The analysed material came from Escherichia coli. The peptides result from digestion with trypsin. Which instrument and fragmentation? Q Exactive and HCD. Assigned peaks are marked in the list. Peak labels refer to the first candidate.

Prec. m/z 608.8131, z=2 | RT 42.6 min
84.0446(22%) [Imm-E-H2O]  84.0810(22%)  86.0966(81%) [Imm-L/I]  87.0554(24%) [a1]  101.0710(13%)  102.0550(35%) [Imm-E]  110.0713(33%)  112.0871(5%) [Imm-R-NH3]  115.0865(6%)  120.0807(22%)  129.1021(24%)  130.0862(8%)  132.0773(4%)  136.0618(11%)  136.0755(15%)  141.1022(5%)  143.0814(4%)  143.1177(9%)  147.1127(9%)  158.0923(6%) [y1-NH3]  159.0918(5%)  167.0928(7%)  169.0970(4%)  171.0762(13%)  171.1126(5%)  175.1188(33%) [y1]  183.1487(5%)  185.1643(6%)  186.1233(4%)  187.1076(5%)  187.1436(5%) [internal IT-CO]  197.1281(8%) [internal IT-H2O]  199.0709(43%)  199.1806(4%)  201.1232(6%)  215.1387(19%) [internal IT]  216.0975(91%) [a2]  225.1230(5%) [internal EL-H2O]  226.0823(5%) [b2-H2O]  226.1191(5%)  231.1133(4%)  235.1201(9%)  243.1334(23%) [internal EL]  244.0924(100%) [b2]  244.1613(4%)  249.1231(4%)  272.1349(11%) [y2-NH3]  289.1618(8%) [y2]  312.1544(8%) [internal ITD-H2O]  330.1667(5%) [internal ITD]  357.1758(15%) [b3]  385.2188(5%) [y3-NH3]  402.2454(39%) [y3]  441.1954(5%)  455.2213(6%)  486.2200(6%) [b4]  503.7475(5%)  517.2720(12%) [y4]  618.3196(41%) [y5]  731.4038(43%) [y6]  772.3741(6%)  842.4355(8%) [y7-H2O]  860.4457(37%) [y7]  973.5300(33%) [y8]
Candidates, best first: {"[Carbamidomethyl]-GELEITDINR": "70%"}